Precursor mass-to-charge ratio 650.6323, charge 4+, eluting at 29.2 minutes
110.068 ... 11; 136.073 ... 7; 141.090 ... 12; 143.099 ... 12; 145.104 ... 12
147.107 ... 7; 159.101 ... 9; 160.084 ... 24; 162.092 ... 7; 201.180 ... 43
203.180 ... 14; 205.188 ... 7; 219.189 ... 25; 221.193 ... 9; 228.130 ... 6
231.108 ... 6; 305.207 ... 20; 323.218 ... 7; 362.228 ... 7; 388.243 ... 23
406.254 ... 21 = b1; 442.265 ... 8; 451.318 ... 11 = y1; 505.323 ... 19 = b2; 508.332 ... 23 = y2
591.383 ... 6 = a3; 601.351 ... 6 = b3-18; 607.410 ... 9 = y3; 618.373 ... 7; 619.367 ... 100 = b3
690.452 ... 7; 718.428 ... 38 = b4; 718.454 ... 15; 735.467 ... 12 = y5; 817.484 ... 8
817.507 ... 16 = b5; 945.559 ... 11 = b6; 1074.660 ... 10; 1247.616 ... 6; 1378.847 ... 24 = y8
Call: [iTRAQ8plex]-TVNVVQFEPNK[iTRAQ8plex]GAVGK[iTRAQ8plex]
How sure: confident, 99%
PTMs: an iTRAQ 8-plex tag on the N-terminus, an iTRAQ 8-plex tag on K11 and an iTRAQ 8-plex tag on K16
Formula: C96[13C]21H195N30[15N]3O32
Precursor error: -10.0 ppm
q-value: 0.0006
Protein match: Glycine--tRNA ligase (Gars1, Q9CZD3)
Location: 481-496
Neutral mass: 2598.500 Da
Order not shown by the fragments: F7-E8, P9-K11, G12-A13

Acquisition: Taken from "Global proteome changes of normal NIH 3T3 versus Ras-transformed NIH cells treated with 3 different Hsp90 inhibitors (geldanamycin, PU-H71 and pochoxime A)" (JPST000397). Source organism: Mus musculus. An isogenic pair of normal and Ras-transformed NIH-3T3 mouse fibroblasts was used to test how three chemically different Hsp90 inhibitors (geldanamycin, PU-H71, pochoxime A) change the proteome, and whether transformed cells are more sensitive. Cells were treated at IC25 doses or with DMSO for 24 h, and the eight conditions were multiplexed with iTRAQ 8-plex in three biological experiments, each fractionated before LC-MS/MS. Conditions of this sample: material: cultured fibroblast cells; time: 24 h treatment; medium: DMEM with 10% fetal bovine serum; mixed in run: normal NIH-3T3 and Ras-transformed NIH-3T3 cells treated with vehicle (DMSO), geldanamycin, PU-H71 or pochoxime A. The digest was prepared with trypsin. Spectrometer: TripleTOF 5600.